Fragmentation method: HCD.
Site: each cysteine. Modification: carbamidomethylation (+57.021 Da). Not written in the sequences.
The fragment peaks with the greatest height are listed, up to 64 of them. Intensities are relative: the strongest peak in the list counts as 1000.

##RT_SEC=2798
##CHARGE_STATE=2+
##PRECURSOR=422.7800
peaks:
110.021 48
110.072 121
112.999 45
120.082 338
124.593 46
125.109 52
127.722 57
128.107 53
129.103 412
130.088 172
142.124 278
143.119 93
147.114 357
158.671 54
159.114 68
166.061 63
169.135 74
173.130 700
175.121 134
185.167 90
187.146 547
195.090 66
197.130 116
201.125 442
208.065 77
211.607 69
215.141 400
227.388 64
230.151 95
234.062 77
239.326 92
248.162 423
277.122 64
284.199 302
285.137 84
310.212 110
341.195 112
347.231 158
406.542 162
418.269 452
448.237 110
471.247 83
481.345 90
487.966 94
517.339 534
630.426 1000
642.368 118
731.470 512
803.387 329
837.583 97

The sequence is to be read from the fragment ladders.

The precursor m/z of 422.7800 at charge 2+ translates to a neutral mass of 843.545 Da.

From the C-terminus, the y series, with water plus one proton (19.018) as its origin:
y1 147.114: +128.096 = K
y2 248.162: +101.048 = T
y3 347.231: +99.069 = V
y4 418.269: +71.038 = A
y5 517.339: +99.070 = V
y6 630.426: +113.087 = L/I
y7 731.470: +101.044 = T
From the last y ion to the intact peptide (MH+): 113.08 = L/I

Sequence matched: LTIVAVTK (theoretical mass 843.543 Da). The ladders do not distinguish L from I.

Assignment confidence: highly likely
Identified fragments:
y1-H2O	129.103
y1-NH3	130.088
y1	147.114
a2	187.146
b2-H2O	197.130
y4-NH3++	201.125
b2	215.141
y2-H2O	230.151
y2	248.162
internal IVA	284.199
b3-H2O	310.212
y3	347.231
y4	418.269
y5	517.339
y6	630.426
y7	731.470